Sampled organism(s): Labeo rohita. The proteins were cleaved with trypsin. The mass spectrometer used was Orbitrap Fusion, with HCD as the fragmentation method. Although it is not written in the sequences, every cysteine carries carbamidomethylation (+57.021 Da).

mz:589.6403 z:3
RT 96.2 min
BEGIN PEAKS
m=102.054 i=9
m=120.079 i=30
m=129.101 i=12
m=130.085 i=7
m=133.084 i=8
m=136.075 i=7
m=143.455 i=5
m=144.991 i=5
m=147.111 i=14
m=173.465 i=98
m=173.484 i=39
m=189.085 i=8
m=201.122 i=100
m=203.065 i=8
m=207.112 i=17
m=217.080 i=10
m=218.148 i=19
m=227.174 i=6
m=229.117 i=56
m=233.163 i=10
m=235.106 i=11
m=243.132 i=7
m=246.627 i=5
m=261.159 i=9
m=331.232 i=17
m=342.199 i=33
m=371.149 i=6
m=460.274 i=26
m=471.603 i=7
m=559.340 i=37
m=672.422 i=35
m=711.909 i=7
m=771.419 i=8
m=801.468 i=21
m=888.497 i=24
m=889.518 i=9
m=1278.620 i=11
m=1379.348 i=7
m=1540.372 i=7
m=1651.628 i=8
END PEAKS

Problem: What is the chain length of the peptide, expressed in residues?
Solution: A total of 16 residues.

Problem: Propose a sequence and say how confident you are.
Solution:
1. DLIFSDSTSELVELAK	secure, 99%

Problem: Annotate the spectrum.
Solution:
imm(E)	102.05
imm(F)	120.08
y1-H2O	129.10
y1-NH3	130.09
y1	147.11
internal ST	189.09
a2	201.12
internal SD	203.07
internal FS-CO	207.11
internal SE	217.08
y2	218.15
internal LI	227.17
b2	229.12
internal IF-CO	233.16
internal FS	235.11
internal EL	243.13
internal IF	261.16
y3	331.23
b3	342.20
y4	460.27
y5	559.34
y6	672.42
y7	801.47
y8	888.50
y12	1278.62

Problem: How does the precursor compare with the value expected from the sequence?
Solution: With a calculated m/z of 589.6401, the error comes to +0.3 ppm.

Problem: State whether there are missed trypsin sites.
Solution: Missed sites: 0.